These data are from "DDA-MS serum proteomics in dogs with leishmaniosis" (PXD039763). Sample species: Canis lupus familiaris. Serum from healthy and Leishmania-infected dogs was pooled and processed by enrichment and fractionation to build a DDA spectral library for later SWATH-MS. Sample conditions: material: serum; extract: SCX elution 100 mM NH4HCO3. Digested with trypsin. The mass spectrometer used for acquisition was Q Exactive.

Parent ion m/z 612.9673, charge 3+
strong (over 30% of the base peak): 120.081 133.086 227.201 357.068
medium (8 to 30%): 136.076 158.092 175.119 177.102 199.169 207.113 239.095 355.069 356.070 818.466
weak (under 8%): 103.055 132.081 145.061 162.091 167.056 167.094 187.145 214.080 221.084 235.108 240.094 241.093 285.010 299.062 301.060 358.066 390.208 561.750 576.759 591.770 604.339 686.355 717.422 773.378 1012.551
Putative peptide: FSGSSSGNTH(cam)TLTISGAR 0.90
Calculated mass: 1835.8762 Da
Mass error: +2.1 ppm
Matched intensity: 38%
Cleavages seen: 9 of 17
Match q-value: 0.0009
Precursor neutral mass: 1835.880 Da
Residues whose order the peaks leave open: F1-S2, S6-T9, T13-I14, S15-A17
Interpreted peaks:
immonium F 120.081
y1-NH3 158.092
y1 175.119
a2 207.113
b2 235.108
y4 390.208
y6 604.339
y13²⁺ 686.355
y7 717.422
y15²⁺ 773.378
y8 818.466
y9 1012.551